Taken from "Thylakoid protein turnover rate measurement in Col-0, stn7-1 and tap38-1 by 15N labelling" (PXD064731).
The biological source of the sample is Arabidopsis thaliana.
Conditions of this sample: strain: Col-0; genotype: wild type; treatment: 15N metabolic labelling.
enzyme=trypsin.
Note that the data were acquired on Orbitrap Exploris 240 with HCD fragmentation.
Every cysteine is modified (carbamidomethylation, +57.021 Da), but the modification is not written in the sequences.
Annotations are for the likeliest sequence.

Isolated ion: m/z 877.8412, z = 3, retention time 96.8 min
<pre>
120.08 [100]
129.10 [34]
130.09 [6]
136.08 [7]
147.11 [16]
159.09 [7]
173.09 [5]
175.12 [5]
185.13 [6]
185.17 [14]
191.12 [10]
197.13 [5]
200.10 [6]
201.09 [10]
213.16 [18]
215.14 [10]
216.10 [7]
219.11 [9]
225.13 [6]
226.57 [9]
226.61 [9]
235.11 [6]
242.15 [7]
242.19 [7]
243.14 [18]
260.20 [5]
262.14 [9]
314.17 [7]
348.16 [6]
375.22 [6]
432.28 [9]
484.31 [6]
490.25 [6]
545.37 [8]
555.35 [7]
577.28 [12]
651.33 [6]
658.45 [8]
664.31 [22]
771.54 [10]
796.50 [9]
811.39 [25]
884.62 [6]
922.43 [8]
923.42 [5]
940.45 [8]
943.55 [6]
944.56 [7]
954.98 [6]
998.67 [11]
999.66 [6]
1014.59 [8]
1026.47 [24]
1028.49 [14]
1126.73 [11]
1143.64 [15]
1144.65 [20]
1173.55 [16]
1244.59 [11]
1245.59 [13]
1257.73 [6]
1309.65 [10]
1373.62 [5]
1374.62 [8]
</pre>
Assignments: y1 +K at 147.11; y2 +I at 260.20; y4 +TA at 432.28; y5 +L at 545.37; y6 +I at 658.45; y7 +L at 771.54; y8 +L at 884.62; y9 +N at 998.67; y10 +Q at 1126.73; b2 +IV at 213.16; y1-H2O at 129.10; y1-NH3 at 130.09; y10-NH3++ at 555.35; y21-H2O++ at 1144.65; a2 at 185.17; immonium F at 120.08
Best match: IVLQNSAFSGNFNLQNLLILTAIK
Assignment confidence: very likely
Next best: none found
Elemental formula: C121H199N31O34; Calculated monoisotopic mass: 2630.4796 Da; Precursor mass error: +8.4 ppm; Share of listed intensity explained: 39%; Bonds covered: 10 of 23; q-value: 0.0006; Measured neutral mass: 2630.502 Da; Order not shown by the fragments: I1-V2, L3-L14, T21-A22
Probably mixed in: LKLELAQFAELEAFSQFSSDLDK (3+, m/z 877.12): b2 at 242.19; y2 at 262.14; b4 at 484.31; y4 at 490.25; y5 at 577.28; b7 at 796.50; y7 at 811.39; y10 at 1173.55; y11 at 1244.59; y12 at 1373.62